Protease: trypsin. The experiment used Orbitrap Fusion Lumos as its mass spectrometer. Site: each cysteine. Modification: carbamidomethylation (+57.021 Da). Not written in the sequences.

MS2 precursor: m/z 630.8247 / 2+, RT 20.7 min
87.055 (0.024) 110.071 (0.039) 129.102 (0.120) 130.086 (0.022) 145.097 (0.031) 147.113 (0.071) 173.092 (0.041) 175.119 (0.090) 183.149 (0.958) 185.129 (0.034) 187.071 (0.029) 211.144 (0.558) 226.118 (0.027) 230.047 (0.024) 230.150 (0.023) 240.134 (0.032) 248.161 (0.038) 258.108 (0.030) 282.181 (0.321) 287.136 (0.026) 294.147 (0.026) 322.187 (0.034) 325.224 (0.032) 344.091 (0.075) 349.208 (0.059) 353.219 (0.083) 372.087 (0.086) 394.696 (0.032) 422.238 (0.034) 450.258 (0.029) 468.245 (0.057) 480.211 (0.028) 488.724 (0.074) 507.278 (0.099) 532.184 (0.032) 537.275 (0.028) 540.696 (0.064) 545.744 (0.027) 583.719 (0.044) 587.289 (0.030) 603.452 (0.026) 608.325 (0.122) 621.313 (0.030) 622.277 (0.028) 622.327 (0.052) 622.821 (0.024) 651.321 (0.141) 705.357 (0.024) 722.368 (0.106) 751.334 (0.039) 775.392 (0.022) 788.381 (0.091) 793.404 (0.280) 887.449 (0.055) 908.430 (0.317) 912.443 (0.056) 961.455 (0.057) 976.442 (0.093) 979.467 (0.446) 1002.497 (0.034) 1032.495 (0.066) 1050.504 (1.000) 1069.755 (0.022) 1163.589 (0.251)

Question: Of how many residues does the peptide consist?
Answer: Residue count: 13.

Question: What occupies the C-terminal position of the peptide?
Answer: K, that is, lysine.

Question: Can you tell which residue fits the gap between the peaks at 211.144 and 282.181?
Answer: Gap 71.037: alanine (A), residue mass 71.037.

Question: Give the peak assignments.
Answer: imm. N (87.06), y1-H2O (129.10), y1-NH3 (130.09), y1 (147.11), a2 (183.15), LA internal (185.13), AD internal (187.07), b2 (211.14), y2-H2O (230.15), y2 (248.16), AAD internal (258.11), b3 (282.18), ANT internal (287.14), a4 (325.22), y3 (349.21), b4 (353.22), y4 (450.26), b5 (468.25), y5 (507.28), y6 (608.33), y7 (722.37), y8-H2O (775.39), y8 (793.40), y9 (908.43), b10 (912.44), y10-H2O (961.46), y10 (979.47), y11-H2O (1032.50), y11 (1050.50), y12 (1163.59)

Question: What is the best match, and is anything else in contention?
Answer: PLAADANTGTTTK (prob. 99%)

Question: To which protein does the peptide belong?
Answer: Hemin-binding protein (CTM58_03705, A0A2M8TTK8), residues 302 to 314; number of other genes with the same peptide: 11.